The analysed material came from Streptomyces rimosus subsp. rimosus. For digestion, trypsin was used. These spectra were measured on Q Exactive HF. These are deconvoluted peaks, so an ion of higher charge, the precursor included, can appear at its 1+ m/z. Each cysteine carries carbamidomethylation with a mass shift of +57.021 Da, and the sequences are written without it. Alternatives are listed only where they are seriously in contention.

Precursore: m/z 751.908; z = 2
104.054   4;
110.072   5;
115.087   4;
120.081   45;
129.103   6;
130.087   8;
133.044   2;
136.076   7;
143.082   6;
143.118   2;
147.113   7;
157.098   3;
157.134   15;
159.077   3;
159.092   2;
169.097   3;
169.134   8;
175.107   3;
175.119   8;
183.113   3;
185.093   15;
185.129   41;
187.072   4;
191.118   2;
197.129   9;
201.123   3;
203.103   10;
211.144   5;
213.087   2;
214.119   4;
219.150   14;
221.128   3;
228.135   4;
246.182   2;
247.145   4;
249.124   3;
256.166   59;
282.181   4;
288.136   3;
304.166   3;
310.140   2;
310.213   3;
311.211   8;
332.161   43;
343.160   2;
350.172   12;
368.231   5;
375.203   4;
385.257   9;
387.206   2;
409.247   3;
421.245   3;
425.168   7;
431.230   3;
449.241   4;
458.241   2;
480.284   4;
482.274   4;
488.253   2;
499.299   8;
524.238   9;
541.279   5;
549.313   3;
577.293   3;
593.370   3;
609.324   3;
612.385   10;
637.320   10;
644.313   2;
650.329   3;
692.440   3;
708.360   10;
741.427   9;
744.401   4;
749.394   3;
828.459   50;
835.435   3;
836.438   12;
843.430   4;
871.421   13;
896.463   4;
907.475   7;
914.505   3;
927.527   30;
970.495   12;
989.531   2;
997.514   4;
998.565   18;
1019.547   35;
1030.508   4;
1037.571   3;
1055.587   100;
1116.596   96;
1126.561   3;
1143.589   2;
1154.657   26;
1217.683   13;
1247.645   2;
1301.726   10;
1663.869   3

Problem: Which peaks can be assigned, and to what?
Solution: {"147.11": "y1", "246.18": "y2", "409.25": "y3", "480.28": "y4", "593.37": "y5", "692.44": "y6", "1019.55": "y9", "1116.60": "y10", "1247.65": "y11", "185.13": "b2", "256.17": "b3", "387.21": "b4", "129.10": "y1-H2O", "130.09": "y1-NH3", "157.13": "a2", "310.14": "int(PPD)", "425.17": "int(PPDD)", "524.24": "int(PPDDV)", "637.32": "int(PPDDVI)", "104.05": "imm M", "136.08": "imm Y"}

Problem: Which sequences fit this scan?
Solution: ALAMPPDDVIAYVK
Confidence in the match: very likely
Other contenders: none close